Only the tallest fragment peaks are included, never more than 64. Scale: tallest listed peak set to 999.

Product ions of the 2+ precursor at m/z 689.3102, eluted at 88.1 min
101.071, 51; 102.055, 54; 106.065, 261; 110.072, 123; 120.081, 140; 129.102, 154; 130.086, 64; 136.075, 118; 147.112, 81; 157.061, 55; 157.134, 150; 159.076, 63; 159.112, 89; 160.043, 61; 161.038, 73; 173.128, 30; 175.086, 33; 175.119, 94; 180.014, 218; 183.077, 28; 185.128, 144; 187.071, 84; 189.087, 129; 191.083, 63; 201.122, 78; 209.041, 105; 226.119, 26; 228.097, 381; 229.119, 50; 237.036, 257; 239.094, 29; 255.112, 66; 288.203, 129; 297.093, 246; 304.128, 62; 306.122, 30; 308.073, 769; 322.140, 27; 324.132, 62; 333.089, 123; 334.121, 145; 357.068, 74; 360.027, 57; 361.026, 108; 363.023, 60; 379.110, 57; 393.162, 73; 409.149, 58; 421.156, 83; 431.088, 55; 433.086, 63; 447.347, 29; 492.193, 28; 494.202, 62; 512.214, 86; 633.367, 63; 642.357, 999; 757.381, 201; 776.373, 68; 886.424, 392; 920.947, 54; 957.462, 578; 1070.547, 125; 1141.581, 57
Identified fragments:
mz,ion
175.119,y(1) +R
288.203,y(2) +L
642.357,y(5) +PQE
757.381,y(6) +D
886.424,y(7) +E
957.462,y(8) +A
1070.547,y(9) +L
1141.581,y(10) +A
237.036,b(2) +SC[+45.9877]
308.073,b(3) +A
421.156,b(4) +L
492.193,b(5) +A
209.041,a(2)
393.162,a(4)
157.134,internal AL-CO
185.128,internal AL
226.119,internal PQ
101.071,immonium Q
102.055,immonium E
Potential peptides:
1. SC[+45.9877]ALAEDPQELR [very high, 99%]
Mods: methylthio (MMTS) blocking on C2
Calculated mass: 1376.6064 Da
Cleavages seen: 8 of 11
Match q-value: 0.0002
Source protein: Cell division cycle and apoptosis regulator protein 1 (CCAR1, Q8IX12)
Taxon: Homo sapiens
Precursor neutral mass: 1376.606 Da
Stretches of unproven order: S1-C2, P8-E10

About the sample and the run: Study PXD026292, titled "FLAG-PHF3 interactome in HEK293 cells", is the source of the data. Organism: Homo sapiens. Sample conditions: strain: HEK293T; material: cells (anti-FLAG immunoprecipitate); time: 48 h after transfection; extract: glycine eluate, trypsin digest. Digested with trypsin. MS/MS on Q Exactive, fragmentation by HCD.